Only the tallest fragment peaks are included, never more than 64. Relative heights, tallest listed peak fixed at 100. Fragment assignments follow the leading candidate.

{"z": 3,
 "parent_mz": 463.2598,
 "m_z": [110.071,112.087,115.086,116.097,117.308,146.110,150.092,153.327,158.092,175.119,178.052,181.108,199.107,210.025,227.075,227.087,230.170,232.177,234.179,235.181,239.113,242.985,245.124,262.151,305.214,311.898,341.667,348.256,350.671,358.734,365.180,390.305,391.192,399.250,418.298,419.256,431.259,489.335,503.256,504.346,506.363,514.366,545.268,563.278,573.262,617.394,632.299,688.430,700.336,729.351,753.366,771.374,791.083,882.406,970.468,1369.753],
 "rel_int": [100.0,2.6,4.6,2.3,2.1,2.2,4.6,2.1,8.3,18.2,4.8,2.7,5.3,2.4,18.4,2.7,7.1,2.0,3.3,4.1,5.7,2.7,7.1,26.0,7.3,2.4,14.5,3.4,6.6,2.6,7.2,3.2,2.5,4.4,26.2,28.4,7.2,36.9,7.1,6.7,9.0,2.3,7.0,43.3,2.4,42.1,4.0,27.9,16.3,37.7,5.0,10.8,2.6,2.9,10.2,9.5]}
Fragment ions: 110.07 H immonium | 112.09 R-NH3 immonium | 158.09 y(1)-NH3 | 175.12 y(1) | 239.11 HT internal | 245.12 y(2)-NH3 | 262.15 y(2) | 305.21 intact tag | 341.67 y(6)-H2O 2+ | 350.67 y(6) 2+ | 390.31 a(1) | 391.19 y(3) | 418.30 b(1) | 489.34 b(2) | 545.27 y(5)-H2O | 563.28 y(5) | 617.39 b(3) | 688.43 b(4) | 700.34 y(6) | 753.37 y(7)-H2O | 771.37 y(7) | 882.41 y(8)-NH3 | 970.47 y(9)
Call: (tmtpro)-LAQAHTAESR (near certain, 99%)
Formula: C52[13C]7H99N17[15N]2O19
Monoisotopic mass: 1386.7540 Da
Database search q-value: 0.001

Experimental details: The peptides result from digestion with trypsin. Instrument used: Orbitrap Exploris 480. Fragment m/z values are singly charged equivalents where a charge could be assigned, and as recorded otherwise.